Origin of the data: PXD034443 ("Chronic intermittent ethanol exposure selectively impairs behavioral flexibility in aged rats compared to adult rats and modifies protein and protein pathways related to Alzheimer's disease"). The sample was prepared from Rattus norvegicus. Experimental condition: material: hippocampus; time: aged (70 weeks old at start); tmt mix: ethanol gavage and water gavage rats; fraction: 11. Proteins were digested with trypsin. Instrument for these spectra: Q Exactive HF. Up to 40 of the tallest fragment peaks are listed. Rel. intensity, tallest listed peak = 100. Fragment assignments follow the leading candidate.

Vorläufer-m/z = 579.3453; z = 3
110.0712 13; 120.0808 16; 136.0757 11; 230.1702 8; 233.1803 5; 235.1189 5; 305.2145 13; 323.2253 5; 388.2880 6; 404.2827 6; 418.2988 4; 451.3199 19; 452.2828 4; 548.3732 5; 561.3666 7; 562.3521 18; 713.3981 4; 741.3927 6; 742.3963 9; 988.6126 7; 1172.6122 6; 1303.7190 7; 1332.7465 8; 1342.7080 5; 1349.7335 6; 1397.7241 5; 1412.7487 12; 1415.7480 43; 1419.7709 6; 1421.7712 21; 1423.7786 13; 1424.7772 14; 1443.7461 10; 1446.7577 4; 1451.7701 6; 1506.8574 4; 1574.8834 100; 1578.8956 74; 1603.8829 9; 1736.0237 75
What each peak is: imm F 120.0808 | tag ion 305.2145 | b1 404.2827 | y1 451.3199 | b9 1172.6122 | y10 1332.7465 | parent 1736.0237
Leading candidate: (tmtpro)-VGASEAALFLK(tmtpro) plus a sodium ion in place of a proton (+21.982 Da), site not determined
Estimated confidence: speculative, 20%
Close rivals: (tmtpro)-VPSPRVTEDK(tmtpro) (speculative, 5%)
Another sequence also explains some of the peaks.